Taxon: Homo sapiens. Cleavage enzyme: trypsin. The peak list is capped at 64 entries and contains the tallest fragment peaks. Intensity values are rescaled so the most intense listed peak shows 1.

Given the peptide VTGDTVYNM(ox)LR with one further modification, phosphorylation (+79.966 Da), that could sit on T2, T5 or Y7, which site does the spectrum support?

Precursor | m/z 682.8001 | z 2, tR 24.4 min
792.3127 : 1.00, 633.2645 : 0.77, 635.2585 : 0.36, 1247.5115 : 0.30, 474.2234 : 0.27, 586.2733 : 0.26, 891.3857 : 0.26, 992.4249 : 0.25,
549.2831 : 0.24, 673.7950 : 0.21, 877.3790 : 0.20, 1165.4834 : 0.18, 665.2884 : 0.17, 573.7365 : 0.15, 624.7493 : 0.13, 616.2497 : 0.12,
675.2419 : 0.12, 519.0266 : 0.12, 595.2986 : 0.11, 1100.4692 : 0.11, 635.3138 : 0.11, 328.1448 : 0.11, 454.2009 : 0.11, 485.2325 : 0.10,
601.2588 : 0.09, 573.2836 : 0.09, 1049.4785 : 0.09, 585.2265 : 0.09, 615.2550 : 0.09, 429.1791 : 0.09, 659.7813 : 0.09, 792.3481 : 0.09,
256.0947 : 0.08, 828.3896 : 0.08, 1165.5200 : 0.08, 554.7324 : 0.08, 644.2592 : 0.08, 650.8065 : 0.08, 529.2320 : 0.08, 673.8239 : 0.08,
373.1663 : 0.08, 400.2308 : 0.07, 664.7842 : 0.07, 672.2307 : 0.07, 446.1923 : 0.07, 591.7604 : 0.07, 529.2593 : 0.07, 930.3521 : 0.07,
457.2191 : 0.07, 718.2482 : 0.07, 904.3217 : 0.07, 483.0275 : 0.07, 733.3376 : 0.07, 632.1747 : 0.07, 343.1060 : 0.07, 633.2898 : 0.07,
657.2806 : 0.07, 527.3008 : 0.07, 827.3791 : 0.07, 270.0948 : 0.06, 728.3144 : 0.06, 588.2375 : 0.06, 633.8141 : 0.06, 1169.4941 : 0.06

The site is Y7: VTGDTVY(ph)NM(ox)LR. Agreement with b5 at 474.2234, y5 at 792.3127 and y6 at 891.3857 is found for Y7 but not for T5. The ions b5 at 474.2234, y5 at 792.3127 and y6 at 891.3857 fit Y7 and not T2.

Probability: 99%
Ions assigned: 343.11 internal VY(ph), 373.17 b4, 446.19 y6(2+), 474.22 b5, 549.28 y4, 573.28 b6, 573.74 y9-H2O(2+), 624.75 y10-NH3(2+), 633.26 y10(2+), 633.81 precursor-H3PO4(2+), 673.80 precursor-H2O(2+), 728.31 y5-CH4SO, 792.31 y5, 827.38 y6-CH4SO, 891.39 y6, 930.35 b8, 992.42 y7, 1100.47 y9-CH4SO, 1247.51 y10-H2O